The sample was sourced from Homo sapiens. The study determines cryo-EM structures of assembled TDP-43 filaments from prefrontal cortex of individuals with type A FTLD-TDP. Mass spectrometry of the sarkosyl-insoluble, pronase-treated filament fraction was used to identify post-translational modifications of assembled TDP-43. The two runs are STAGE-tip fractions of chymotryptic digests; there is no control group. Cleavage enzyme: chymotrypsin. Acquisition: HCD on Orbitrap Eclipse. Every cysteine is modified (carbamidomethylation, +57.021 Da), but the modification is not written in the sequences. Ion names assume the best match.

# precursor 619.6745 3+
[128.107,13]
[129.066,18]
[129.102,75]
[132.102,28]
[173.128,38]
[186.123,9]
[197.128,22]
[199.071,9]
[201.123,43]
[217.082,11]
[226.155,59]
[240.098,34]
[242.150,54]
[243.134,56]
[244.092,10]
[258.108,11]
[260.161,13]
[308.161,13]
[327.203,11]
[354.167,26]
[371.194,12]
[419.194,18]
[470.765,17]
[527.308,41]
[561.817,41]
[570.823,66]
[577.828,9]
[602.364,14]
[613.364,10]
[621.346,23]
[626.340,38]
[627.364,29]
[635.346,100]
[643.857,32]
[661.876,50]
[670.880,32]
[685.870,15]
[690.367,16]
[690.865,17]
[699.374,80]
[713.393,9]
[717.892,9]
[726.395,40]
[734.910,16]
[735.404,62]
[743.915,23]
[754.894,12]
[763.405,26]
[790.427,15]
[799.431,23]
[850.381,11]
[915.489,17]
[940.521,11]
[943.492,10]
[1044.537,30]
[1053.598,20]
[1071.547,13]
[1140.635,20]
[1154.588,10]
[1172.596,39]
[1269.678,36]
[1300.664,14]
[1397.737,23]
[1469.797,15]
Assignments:
- 132.102: y1
- 173.128: a2
- 201.123: b2
- 242.150: y2-H2O
- 243.134: y2-NH3
- 260.161: y2
- 327.203: internal TPK
- 371.194: y3-NH3
- 561.817: b11-H2O^2
- 570.823: b11^2
- 627.364: b12^2
- 661.876: b13-H2O^2
- 670.880: b13^2
- 699.374: y6-H2O
- 726.395: b14-H2O^2
- 735.404: b14^2
- 790.427: b15-H2O^2
- 799.431: b15^2
- 1140.635: b11
- 1469.797: b14
Call: VTPKTTGARVELSEQQL [probable, 90%]
Mods: none
Molecular formula: C79H137N23O28
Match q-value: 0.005
Observed mass: 1856.002 Da